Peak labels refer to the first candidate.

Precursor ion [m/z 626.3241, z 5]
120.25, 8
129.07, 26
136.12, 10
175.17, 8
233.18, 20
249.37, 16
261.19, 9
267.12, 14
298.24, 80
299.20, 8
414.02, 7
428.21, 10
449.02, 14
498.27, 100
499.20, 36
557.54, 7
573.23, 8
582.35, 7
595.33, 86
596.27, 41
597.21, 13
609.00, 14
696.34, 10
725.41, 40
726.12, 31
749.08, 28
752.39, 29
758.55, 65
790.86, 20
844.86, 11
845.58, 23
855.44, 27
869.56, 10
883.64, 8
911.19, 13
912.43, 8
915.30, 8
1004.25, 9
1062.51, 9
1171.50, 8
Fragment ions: 175.17 (y1); 498.27 (y4); 595.33 (y5); 298.24 (y5^2); 855.44 (y7); 428.21 (y7^2); 883.64 (y15^2); 844.86 (y22^3); 267.12 (b2); 915.30 (b8); 1062.51 (b9); 582.35 (b10^2); 696.34 (b18^3); 725.41 (b19^3); 790.86 (b21^3); 573.23 (b10-H2O^2); 758.55 (y6 or b20^3); 120.25 (Imm-F); 136.12 (Imm-Y); 499.20 (y4 isotope)
Hits:
#1 HEEEAFTAFTAKPEDRLNSVPYPPLLR, probability 0.99
Mods: none
Mass error: +2.1 ppm
Matched intensity: 63%
Bonds covered: 13 of 26
Taxon: Mus musculus
Precursor neutral mass: 3126.584 Da
Order taken from the database: H1-E2, E3-A5, F6-A8, A11-K12, P13-N18, P24-L26

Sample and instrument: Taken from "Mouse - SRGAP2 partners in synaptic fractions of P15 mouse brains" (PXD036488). Sample: Mus musculus. Proteolysis was carried out with trypsin. Peptides were fragmented with HCD and the spectra were recorded on Orbitrap Fusion. MS2 resolution: low (0.5 m/z tolerance).